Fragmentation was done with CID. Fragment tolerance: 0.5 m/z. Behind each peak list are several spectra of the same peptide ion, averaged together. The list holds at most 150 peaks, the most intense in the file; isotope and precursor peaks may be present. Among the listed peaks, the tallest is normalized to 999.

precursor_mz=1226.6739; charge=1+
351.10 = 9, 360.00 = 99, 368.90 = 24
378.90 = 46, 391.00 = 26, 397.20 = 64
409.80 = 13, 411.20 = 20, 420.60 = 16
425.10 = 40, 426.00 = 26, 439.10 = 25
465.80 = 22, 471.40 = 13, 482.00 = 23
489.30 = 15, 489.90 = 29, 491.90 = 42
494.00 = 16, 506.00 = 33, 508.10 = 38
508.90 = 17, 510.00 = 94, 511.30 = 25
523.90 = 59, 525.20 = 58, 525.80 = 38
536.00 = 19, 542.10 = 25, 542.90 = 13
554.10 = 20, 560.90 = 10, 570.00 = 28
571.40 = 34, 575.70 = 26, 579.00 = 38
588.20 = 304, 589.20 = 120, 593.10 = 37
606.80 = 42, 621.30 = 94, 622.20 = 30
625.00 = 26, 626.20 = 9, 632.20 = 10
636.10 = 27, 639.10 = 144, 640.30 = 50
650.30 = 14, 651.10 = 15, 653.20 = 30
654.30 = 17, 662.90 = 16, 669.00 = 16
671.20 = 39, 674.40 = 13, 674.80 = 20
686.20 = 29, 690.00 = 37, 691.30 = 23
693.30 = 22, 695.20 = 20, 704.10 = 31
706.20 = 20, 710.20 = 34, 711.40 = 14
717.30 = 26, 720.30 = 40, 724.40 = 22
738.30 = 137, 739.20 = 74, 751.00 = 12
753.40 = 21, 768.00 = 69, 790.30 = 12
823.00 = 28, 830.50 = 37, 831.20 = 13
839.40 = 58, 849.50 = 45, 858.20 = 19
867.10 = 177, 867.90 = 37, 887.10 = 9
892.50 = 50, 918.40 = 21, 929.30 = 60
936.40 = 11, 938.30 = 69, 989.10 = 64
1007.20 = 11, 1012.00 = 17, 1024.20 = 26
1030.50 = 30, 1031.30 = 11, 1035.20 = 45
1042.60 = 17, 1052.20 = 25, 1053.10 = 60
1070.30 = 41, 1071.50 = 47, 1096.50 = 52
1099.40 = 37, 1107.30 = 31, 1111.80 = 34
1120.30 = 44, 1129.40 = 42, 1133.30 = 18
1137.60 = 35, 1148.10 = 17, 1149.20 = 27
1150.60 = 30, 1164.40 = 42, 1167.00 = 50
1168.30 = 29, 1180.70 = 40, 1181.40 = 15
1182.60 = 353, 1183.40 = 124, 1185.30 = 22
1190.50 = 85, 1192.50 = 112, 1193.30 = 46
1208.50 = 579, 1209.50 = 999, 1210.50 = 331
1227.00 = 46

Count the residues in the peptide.
11 residues long.

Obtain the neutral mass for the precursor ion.
Using (m/z − 1.00728) × 1, the mass is 1225.667 Da.

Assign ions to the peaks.
360.00 is y3 | 588.20 is y5 | 510.00 is b5 | 639.10 is b6 | 738.30 is b7 | 867.10 is b8 | 621.30 is b6-H2O | 1208.50 is precursor-H2O | 1209.50 is precursor-NH3 | 589.20 is y5 isotope | 622.20 is b6-H2O isotope | 739.20 is b7 isotope | 867.90 is b8 isotope

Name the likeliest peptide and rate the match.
{"PVTVIEVEANR": 0.99}

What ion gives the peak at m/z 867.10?
The ion b8 accounts for m/z 867.10: the first 8 residues (PVTVIEVE), charge 1+.

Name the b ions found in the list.
b5, b6, b7 and b8.

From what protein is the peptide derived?
Large ribosomal subunit protein uL3 (rplC, P60438), residues 23 to 33.